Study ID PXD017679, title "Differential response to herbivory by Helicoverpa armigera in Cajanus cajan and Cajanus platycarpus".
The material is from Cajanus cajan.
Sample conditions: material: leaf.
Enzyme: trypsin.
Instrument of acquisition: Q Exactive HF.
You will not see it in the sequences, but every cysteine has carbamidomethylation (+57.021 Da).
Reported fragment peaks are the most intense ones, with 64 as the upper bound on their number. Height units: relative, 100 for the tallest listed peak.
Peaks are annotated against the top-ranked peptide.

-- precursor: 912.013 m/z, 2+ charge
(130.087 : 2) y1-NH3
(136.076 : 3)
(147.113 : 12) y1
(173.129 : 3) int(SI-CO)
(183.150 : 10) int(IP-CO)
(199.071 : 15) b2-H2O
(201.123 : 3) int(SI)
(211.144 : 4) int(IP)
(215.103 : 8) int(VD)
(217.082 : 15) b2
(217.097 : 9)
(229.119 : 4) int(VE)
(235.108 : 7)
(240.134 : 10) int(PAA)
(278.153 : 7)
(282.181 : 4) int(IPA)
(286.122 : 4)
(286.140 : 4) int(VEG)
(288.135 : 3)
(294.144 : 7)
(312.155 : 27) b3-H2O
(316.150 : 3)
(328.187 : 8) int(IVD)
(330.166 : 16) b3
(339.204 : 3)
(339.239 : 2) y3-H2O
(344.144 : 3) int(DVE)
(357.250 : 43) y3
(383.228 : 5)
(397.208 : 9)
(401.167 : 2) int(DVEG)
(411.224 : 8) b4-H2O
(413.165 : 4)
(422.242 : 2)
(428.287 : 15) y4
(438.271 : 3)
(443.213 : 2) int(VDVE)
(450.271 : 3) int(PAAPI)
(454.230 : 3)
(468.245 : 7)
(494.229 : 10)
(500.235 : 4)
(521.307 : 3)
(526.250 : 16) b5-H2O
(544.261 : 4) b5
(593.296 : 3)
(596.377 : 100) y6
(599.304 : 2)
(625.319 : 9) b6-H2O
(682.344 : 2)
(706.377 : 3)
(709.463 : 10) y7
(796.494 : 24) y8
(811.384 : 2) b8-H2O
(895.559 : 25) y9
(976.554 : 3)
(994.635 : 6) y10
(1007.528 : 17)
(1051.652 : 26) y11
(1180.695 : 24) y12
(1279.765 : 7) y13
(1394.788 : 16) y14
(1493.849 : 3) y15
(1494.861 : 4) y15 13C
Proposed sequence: ESIVDVEGVVSIPAAPIK
Probability: 0.99
Modifications: none
Formula: C82H139N19O27
Protein: aspartate--tRNA ligase (KK1_004952, A0A151TZF2)
Protein positions: 38-55
Protein's organism: Cajanus cajan
Neutral mass: 1822.011 Da
Residues whose order the peaks leave open: E1-S2, P13-A14, P16-I17